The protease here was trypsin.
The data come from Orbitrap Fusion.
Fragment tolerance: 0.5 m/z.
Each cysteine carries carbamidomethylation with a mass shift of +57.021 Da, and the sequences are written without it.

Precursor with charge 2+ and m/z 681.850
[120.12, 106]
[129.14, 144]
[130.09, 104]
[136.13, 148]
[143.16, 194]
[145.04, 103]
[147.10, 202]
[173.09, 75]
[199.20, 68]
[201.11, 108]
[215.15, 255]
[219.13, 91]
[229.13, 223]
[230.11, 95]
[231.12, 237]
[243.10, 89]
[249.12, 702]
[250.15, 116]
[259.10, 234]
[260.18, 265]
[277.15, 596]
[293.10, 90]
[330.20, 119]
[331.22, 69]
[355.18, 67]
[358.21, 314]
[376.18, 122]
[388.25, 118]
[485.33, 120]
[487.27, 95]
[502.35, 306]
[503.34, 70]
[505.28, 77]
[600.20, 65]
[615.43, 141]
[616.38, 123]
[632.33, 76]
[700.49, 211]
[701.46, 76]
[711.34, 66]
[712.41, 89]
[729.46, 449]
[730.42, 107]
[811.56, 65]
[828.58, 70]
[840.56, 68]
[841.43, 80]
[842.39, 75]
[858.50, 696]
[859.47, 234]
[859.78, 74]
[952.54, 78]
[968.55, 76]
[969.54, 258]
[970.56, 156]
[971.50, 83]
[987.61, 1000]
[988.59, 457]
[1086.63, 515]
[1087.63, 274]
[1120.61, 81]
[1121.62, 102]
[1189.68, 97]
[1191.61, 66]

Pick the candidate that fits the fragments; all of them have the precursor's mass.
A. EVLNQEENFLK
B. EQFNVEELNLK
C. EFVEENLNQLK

Answer: C
Count of matched b and y ions: 4 for A, 4 for B and 12 for C.

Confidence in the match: secure
Assigned peaks: 120.12: Imm-F | 129.14: y1-H2O | 147.10: y1 | 249.12: a2 | 259.10: b2-H2O | 260.18: y2 | 277.15: b2 | 358.21: b3-H2O | 376.18: b3 | 388.25: y3 | 485.33: y4-NH3 or y8-H2O²⁺ | 487.27: b4-H2O | 502.35: y4 | 503.34: y4+i | 505.28: b4 | 615.43: y5 | 712.41: y6-NH3 | 729.46: y6 | 730.42: y6+i | 840.56: y7-H2O | 841.43: y7-NH3 | 858.50: y7 | 859.47: y7+i | 969.54: y8-H2O | 987.61: y8 | 988.59: y8+i | 1086.63: y9 | 1087.63: y9+i